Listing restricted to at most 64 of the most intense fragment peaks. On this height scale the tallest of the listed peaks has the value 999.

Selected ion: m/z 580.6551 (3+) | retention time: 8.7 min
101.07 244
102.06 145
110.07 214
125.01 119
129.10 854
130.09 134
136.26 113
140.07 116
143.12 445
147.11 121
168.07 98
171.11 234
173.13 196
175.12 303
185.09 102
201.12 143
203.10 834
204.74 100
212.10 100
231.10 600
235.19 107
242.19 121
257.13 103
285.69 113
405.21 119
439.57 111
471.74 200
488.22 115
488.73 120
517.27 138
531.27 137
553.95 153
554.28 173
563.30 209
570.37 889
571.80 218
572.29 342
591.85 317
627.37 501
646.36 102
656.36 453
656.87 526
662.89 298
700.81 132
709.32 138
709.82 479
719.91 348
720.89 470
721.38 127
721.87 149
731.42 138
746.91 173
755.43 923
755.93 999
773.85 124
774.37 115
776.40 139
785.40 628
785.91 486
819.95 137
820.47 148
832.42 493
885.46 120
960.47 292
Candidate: TEANAAGGQEKIPIGRK
Estimated confidence: 99%
Molecular formula: C73H126N24O25
Calculated monoisotopic mass: 1738.9326 Da
Cleavages seen: 8 of 16
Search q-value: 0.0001
Organism: Acididesulfobacillus acetoxydans
Precursor neutral mass: 1738.943 Da
Order not fixed by the main ion series: G7-I12, P13-R16
Fragment ions:
  101.07 immonium Q
  102.06 immonium E
  129.10 y1-H2O
  130.09 y1-NH3
  147.11 y1
  203.10 a2
  231.10 b2
  257.13 int. ANA
  285.69 y5++
  570.37 y5
  591.85 y11++
  627.37 y12++
  662.89 y13++
  719.91 y14++
  746.91 y15-NH3++
  755.43 y15++
  755.93 y15++ 13C
  819.95 y16++

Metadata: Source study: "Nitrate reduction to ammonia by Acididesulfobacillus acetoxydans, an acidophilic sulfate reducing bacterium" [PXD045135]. organism=Acididesulfobacillus acetoxydans. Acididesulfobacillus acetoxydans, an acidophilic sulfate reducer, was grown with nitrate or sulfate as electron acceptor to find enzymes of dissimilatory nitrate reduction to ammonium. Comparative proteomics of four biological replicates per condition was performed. The sample: strain: DSM 29876; material: cells; medium: anoxic basal medium with glycerol and yeast extract; time: mid-exponential phase; treatment: nitrate as electron acceptor (20 mM nitrate). Proteins were proteolysed with trypsin. Run on Orbitrap Exploris 480, fragmented with HCD.